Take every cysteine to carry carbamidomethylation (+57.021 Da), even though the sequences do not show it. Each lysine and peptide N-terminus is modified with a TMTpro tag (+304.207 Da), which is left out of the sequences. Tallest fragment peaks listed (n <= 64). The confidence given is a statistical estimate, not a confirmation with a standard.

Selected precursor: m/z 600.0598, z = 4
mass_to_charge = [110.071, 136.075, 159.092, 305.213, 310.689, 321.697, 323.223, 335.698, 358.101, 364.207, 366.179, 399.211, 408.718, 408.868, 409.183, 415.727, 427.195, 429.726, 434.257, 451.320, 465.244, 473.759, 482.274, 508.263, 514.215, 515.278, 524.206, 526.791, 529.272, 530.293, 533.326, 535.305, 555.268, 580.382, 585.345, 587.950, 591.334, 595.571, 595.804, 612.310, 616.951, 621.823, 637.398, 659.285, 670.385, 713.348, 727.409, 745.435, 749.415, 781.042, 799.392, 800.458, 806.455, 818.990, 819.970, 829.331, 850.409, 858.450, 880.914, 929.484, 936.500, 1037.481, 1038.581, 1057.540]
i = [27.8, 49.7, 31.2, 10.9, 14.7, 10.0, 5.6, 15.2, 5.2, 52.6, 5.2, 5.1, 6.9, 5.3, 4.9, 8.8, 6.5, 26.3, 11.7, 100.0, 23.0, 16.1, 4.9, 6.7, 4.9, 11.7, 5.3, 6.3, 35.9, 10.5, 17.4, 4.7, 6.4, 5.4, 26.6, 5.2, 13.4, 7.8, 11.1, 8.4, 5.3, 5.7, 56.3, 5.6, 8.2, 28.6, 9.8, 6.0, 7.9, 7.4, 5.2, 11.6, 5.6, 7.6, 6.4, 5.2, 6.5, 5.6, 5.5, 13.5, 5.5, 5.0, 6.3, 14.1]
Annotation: 451.320 is y1; 637.398 is y2; 800.458 is y3; 434.257 is b1; 533.326 is b2; 670.385 is b3; 335.698 is b3++; 727.409 is b4; 364.207 is b4++; 858.450 is b5; 429.726 is b5++; 929.484 is b6; 465.244 is b6++; 1057.540 is b7; 529.272 is b7++; 799.392 is b12++; 880.914 is b13++; 310.689 is y2-NH3++; 612.310 is b9-H2O++; 595.571 is prec-H2O++++; 595.804 is prec-NH3++++; 427.195 is int PSQN; 110.071 is imm H; 136.075 is imm Y; 159.092 is imm W; 305.213 is intact tag
What it could be: {"EVHGMAQPSQNNYWK": "confident, 99%"}
Formula: C94[13C]14H163N25[15N]4O30S | Calculated mass: 2396.2192 Da | Intensity explained: 66% | Cleavages seen: 10 of 14 | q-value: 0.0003 | Protein: Stromal cell-derived factor 2 (SDF2, Q99470) | Location: 175-189 | Protein's organism: Homo sapiens | Order not fixed by the main ion series: P8-N12

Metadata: Biological source: Homo sapiens. The sample: run type: fraction series; material: spinal cord tissue; extract: high-pH reversed-phase peptide fraction; fraction: 87. Protease for the digest: trypsin. Fragmentation: HCD; instrument: Orbitrap Astral.